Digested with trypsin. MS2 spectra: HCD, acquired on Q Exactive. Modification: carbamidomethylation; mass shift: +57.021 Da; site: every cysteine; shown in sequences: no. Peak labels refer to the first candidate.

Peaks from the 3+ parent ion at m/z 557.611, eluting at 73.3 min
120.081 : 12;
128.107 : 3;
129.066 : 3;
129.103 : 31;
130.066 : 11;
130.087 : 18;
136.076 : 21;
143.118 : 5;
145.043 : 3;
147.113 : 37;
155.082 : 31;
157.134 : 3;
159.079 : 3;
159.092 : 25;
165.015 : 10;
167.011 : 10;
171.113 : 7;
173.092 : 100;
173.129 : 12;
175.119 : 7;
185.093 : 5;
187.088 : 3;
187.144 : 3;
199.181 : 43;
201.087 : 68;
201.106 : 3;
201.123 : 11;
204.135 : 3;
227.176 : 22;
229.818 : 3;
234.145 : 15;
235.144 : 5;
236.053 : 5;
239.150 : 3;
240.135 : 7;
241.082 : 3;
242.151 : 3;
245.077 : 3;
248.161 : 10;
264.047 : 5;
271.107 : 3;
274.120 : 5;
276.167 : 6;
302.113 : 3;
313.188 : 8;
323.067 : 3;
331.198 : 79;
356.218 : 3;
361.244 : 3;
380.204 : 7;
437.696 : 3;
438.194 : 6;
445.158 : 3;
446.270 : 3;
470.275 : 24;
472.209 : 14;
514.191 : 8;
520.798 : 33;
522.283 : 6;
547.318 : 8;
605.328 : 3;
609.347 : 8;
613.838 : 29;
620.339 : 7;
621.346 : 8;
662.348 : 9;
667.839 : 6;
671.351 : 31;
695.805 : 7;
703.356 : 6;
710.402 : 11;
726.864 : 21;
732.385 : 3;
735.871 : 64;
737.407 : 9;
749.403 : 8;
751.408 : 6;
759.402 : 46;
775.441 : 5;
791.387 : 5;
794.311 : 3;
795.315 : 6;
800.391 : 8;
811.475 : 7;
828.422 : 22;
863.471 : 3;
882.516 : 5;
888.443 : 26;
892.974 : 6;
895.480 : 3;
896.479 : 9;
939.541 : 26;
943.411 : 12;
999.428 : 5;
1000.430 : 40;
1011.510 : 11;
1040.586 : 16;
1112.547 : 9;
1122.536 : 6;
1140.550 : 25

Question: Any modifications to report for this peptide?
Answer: No modifications to list.

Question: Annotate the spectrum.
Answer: 147.113 = y1 | 234.145 = y2 | 331.198 = y3 | 811.475 = y8 | 882.516 = y9 | 939.541 = y10 | 470.275 = y10^2 | 1040.586 = y11 | 520.798 = y11^2 | 613.838 = y12^2 | 671.351 = y13^2 | 735.871 = y14^2 | 800.391 = y15^2 | 201.087 = b2 | 445.158 = b4 | 129.103 = y1-H2O | 130.087 = y1-NH3 | 313.188 = y3-H2O | 605.328 = y12-NH3^2 | 662.348 = y13-H2O^2 | 726.864 = y14-H2O^2 | 791.387 = y15-H2O^2 | 173.092 = a2 | 129.066 = int GA | 155.082 = int GP | 185.093 = int PS | 245.077 = int ED | 274.120 = int DW-CO | 302.113 = int DW | 159.092 = imm(W)

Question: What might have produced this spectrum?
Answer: AEEDWTGAGRGPIPSK (confident, 99%)

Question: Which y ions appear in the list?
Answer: y1, y2, y3, y8, y9, y10, y11, y12, y13, y14 and y15.

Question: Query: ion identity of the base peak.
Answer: The annotation at m/z 173.092 is a2, which stands for the first 2 residues (AE), charge 1+, minus CO.

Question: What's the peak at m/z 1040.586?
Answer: That's y11 at m/z 1040.586, in other words the last 11 residues (TGAGRGPIPSK), charge 1+.

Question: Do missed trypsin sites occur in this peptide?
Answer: Yes: after R10 (1 in all).